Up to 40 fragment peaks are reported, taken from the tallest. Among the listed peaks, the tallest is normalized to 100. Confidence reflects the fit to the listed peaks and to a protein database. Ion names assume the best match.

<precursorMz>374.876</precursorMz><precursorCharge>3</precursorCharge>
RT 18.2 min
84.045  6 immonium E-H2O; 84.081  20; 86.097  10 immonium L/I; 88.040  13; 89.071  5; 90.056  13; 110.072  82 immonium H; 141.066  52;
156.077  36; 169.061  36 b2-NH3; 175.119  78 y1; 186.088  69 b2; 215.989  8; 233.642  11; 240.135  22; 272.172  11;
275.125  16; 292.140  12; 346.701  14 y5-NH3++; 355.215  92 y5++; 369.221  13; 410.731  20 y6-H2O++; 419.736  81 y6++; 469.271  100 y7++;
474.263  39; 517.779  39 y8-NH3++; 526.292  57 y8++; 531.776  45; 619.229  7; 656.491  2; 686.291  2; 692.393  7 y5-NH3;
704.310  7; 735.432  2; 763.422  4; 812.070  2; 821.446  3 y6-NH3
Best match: ANVEHQLRR
Probability correct: 0.98
Calculated monoisotopic mass: 1121.6054 Da
Explained intensity: 67%
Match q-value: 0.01
Measured neutral mass: 1121.606 Da

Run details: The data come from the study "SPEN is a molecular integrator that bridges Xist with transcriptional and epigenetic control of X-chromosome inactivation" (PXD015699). Taxonomy: Mus musculus. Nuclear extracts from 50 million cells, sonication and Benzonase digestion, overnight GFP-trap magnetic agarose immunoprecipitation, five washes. Conditions of this sample: material: nuclear extract; extract: GFP-trap immunoprecipitate. Cleavage enzyme: trypsin. Instrument: Q Exactive HF-X, HCD.